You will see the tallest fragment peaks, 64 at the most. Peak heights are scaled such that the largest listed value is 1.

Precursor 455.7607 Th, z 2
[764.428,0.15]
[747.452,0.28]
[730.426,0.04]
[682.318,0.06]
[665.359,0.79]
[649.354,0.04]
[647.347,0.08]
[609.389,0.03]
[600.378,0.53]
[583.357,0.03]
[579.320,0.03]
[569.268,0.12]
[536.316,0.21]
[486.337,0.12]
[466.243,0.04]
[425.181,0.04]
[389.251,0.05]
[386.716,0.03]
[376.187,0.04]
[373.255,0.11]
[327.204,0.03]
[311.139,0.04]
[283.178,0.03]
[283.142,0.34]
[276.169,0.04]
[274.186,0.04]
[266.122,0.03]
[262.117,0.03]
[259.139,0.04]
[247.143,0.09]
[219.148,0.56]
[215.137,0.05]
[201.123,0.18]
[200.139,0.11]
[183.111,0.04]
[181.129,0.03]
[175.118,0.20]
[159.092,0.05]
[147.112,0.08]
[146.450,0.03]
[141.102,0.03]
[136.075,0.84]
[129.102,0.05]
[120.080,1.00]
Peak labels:
120.080,imm. F
136.075,imm. Y
175.118,y1
262.117,int. FN
274.186,y2
283.142,a2
311.139,b2
327.204,int. NLV
373.255,y3
425.181,b3
486.337,y4
583.357,y5-NH3
600.378,y5
730.426,y6-NH3
747.452,y6
Candidates: {"YFNLVVR": "99%"}
Modified residues: none | Chemical formula: C44H67N11O10 | Theoretical neutral mass: 909.5072 Da | Precursor error: -0.4 ppm | Intensity explained: 54% | Bond coverage: 6 of 6 | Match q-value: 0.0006 | Protein: Myelin regulatory factor homolog 2 (myrf-2, D9PTN5) | Protein positions: 473-479 | Measured neutral mass: 909.507 Da | Residues whose order the peaks leave open: none

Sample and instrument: Organism: Caenorhabditis elegans. Protein cleavage by trypsin. Run on Orbitrap Exploris 480, fragmented with HCD.